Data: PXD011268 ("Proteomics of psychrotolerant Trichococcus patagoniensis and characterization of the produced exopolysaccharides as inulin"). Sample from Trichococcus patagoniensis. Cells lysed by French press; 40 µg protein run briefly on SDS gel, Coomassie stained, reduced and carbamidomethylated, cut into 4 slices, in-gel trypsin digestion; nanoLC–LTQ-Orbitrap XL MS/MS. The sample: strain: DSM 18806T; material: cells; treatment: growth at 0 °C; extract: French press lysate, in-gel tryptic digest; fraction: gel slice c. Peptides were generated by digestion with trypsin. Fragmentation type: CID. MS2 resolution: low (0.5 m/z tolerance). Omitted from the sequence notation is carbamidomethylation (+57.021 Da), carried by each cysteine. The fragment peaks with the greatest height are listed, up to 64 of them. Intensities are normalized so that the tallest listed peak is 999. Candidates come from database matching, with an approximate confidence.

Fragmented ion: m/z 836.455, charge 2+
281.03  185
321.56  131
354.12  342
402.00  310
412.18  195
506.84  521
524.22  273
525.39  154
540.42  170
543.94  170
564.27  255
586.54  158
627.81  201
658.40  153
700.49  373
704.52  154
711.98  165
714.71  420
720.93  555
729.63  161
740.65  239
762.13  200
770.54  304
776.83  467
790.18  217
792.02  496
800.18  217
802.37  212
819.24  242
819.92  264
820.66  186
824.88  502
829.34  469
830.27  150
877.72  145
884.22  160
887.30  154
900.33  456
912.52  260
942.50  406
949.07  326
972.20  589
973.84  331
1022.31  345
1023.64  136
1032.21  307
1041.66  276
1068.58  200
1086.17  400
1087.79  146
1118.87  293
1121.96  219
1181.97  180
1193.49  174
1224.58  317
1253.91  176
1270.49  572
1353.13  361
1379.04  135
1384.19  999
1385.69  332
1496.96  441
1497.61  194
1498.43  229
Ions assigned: 402.00: y(3) +NLR, 829.34: y(7), 942.50: y(8) +I, 972.20: b(9), 1086.17: b(10) +N, 1270.49: b(12) +IA, 1497.61: b(14) +NL, 830.27: y(7) 13C
Ranking:
* SADTLEIIENIANLR [probable]
Intensity explained: 17%
Bond coverage: 6 of 14
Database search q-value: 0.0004
Protein: RpiR family transcriptional regulator (C8U37_11412, A0A2T5IHF0)
Position in protein: 93-107
Protein's organism: Trichococcus patagoniensis
Precursor neutral mass: 1670.895 Da
Order not fixed by the main ion series: S1-I7, I11-A12, N13-L14